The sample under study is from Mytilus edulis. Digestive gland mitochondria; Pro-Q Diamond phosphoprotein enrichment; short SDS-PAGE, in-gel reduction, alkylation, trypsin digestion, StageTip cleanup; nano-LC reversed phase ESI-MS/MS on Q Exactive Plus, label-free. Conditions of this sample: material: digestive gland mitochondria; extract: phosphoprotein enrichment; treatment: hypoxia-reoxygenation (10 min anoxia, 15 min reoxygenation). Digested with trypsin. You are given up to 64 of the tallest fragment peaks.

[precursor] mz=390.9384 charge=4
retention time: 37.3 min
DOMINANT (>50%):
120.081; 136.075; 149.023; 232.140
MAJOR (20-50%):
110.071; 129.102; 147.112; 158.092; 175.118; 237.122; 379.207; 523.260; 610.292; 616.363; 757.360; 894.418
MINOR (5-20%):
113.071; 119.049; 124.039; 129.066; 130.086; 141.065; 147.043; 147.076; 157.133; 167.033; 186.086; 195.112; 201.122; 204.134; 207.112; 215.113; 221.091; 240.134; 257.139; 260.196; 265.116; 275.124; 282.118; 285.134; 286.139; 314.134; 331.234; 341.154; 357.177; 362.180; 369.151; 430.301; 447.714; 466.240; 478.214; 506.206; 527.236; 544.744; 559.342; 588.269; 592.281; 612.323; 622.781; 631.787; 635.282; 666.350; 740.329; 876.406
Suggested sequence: NALSSGHHFSGSFGR 0.99
Formula: C67H97N23O21; Error: +1.0 ppm; Explained intensity: 53%; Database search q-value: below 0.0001; Order taken from the database: N1-A2, S5-H7
Interpreted peaks:
- imm(F), 120.08
- y2, 232.14
- y7, 757.36
- imm(H), 110.07
- y3, 379.21
- y6, 610.29
- y8, 894.42
- a2, 158.09
- y5, 523.26
- y1, 175.12
- y12^2+, 631.79
- y8^2+, 447.71
- y4, 466.24
- y2-NH3, 215.11
- b2, 186.09
- y6-H2O, 592.28
- int SSGH, 369.15
- y12-H2O^2+, 622.78
- int HF, 285.13
- int HH, 275.12
- int LS, 201.12
- y11^2+, 588.27
- int HF-CO, 257.14
- y3-NH3, 362.18
- y7-NH3, 740.33
- int SGH, 282.12
- y8-H2O, 876.41